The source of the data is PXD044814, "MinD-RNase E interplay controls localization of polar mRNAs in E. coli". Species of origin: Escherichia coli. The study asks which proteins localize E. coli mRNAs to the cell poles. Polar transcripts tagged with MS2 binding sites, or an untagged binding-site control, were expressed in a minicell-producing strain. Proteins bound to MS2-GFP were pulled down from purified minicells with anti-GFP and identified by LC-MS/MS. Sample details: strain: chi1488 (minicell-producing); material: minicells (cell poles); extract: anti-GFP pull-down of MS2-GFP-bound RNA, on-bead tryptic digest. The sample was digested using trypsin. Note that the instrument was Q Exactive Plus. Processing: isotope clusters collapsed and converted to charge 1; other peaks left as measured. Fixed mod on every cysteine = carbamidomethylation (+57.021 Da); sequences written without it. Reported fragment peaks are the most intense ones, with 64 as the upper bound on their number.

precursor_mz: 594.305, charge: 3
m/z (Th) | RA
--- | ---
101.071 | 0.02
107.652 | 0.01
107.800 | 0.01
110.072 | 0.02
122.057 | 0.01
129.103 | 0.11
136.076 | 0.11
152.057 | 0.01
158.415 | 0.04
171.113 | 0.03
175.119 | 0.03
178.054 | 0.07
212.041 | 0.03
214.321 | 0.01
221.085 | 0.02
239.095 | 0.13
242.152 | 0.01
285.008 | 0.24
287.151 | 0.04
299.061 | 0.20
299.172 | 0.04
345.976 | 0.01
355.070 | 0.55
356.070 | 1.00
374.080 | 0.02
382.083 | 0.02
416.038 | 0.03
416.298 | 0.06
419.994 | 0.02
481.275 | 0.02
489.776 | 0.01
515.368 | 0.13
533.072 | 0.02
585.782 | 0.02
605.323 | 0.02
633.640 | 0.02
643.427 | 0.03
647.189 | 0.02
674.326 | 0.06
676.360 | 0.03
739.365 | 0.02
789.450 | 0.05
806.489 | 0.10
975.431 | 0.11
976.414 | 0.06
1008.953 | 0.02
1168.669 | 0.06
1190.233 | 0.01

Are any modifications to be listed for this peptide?
No reportable modification.

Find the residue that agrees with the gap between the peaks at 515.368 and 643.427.
Spacing 128.059 -> glutamine (Q), residue mass 128.059.

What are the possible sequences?
* FRPGTDEGDYQVKLR	99%

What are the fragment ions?
101.071 -> Q immonium | 136.076 -> Y immonium | 175.119 -> y1 | 287.151 -> b2-NH3 | 416.298 -> y3 | 489.776 -> y8 2+ | 515.368 -> y4 | 643.427 -> y5 | 674.326 -> b6 | 739.365 -> y13 2+ | 789.450 -> y6-NH3 | 806.489 -> y6 | 975.431 -> b9

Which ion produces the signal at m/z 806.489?
Ion: y6. m/z: 806.489. Corresponds to the last 6 residues (YQVKLR), charge 1+.